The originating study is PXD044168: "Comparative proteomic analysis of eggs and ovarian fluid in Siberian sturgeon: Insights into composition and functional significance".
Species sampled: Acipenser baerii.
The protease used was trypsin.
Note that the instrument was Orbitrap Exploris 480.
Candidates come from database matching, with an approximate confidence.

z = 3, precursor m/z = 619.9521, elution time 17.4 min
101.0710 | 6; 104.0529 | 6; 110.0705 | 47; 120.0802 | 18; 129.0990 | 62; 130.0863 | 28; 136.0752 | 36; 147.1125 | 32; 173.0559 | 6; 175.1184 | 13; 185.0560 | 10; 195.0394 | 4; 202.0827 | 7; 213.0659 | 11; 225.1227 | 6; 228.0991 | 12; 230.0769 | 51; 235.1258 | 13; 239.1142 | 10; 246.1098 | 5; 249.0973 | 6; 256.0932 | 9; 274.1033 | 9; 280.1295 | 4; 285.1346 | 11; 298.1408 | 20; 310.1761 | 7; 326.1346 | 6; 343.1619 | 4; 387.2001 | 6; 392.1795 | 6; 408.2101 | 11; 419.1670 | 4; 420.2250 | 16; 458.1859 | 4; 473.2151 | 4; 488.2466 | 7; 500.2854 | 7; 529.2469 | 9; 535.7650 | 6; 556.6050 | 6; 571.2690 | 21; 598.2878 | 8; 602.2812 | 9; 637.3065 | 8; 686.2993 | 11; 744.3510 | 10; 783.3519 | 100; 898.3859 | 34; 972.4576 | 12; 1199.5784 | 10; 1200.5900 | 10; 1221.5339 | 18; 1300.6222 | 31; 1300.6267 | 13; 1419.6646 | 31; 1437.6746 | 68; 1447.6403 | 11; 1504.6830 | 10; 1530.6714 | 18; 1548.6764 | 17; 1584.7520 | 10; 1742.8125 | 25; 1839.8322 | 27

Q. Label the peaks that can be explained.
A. {"147.1125": "y1 +K", "310.1761": "y2 +Y", "637.3065": "y5 +PET", "535.7650": "y8 2+ +YNR", "1199.5784": "y9 +E", "1300.6222": "y10 +T", "1437.6746": "y11 +H", "1584.7520": "y12 +F", "1742.8125": "y14 +GT", "173.0559": "b2 +DG", "274.1033": "b3 +T", "1221.5339": "b10", "1447.6403": "b12 +PE", "1548.6764": "b13 +T", "130.0863": "y1-NH3", "1419.6646": "y11-H2O", "256.0932": "b3-H2O", "1530.6714": "b13-H2O", "246.1098": "a3", "239.1142": "internal HT", "285.1346": "internal FH", "110.0705": "H immonium", "120.0802": "F immonium", "136.0752": "Y immonium", "1200.5900": "y9 isotope"}

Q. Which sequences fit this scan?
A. DGTFHTEYNRPETYK
Confidence: 0.99

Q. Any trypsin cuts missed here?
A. There are none.

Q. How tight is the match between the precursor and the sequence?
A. The calculated m/z is 619.9516, so the error is +0.8 ppm.

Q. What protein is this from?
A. Protein disulfide-isomerase A5 (PDIA5, A0AAD8D915, Acipenser oxyrinchus), residues 159 to 173.

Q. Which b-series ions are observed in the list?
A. b2, b3, b10, b12 and b13.